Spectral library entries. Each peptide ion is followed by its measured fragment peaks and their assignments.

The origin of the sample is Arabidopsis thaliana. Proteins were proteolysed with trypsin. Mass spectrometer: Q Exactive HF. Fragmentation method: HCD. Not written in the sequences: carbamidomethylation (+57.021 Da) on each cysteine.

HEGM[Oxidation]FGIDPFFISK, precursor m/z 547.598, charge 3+
103.054 35
110.071 106 imm H
120.081 999 imm F
129.102 150 y_1-H2O
130.065 116
147.113 83 y_1
159.092 203
183.149 110
205.097 85
211.143 39
217.134 179
218.150 31
218.977 35
234.144 71 y_2
245.128 223
268.887 165
276.909 43
295.622 78
302.096 126
304.166 41
334.896 106
338.131 40 b_6^2+
352.907 870
369.712 75 y_6^2+
370.915 37
392.195 131 int(PFF)
432.223 73
471.164 222 b_4
494.299 44 y_4
522.305 144
583.319 81
611.249 39
641.367 35 y_5
675.252 159 b_6
676.266 32
713.374 45
720.380 80
738.417 188 y_6
853.443 82 y_7
1043.595 104
Posterior probability: 99%